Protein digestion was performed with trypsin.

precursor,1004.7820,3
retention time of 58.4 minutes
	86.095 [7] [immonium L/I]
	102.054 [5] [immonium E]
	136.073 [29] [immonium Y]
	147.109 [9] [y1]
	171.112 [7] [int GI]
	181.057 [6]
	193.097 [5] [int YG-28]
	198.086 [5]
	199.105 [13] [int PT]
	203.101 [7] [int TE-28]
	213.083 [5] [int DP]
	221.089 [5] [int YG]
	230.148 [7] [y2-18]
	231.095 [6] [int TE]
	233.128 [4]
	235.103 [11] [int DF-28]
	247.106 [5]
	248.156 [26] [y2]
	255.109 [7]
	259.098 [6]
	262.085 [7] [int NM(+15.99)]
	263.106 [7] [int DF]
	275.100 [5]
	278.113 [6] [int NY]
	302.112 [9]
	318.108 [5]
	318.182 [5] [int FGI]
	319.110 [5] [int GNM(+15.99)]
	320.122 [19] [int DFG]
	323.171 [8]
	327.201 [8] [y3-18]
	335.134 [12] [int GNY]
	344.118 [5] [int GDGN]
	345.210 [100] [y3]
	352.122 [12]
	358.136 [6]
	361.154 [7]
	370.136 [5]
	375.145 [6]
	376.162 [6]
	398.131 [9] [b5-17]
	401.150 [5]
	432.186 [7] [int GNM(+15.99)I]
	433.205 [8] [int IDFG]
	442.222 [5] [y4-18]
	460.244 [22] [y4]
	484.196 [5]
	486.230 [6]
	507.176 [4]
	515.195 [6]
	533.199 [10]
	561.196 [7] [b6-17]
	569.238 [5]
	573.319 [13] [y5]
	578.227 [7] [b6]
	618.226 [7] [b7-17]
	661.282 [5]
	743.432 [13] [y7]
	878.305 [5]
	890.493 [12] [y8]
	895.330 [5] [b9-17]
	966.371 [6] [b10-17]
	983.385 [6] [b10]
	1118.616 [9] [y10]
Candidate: AGDGNYGYNAATEEYGNM(+15.99)IDFGILDPTK
Confidence in the match: good
Modified residues: oxidation on M18; Monoisotopic mass: 3011.3131 Da; Mass error: +3.7 ppm; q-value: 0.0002; Neutral mass: 3011.324 Da; Residues the ladder does not order: A1-Y6, G7-A10, A11-M18, I19-D20, G22-I23